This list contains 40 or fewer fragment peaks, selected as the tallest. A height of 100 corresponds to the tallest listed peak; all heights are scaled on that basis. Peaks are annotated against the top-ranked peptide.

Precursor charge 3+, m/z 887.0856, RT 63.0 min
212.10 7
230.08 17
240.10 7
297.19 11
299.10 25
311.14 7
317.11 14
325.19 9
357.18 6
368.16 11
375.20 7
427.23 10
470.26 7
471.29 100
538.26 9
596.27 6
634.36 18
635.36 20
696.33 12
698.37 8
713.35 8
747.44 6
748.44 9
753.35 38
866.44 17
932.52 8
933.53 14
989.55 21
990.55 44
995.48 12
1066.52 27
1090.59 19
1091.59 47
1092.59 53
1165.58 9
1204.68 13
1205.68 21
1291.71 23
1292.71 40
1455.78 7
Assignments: b2-H2O 240.10 | b3-H2O 311.14 | internal AGID 357.18 | b4-H2O 368.16 | y3 375.20 | y4 538.26 | b6-H2O 596.27 | y6 696.33 | b7 713.35 | y7 753.35 | y8 866.44 | y9 995.48 | y10 1066.52 | y11 1165.58
Assignment: EQAGIDVYTTNNSTVAEIGSAYNNK
Assignment confidence: 0.90
Modifications: none
Molecular formula: C112H175N31O44
Precursor error: -2.2 ppm
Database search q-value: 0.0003

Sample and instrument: The sample was taken from Segatella baroniae B14. Proteins were digested with trypsin. Instrument: Q Exactive HF, HCD.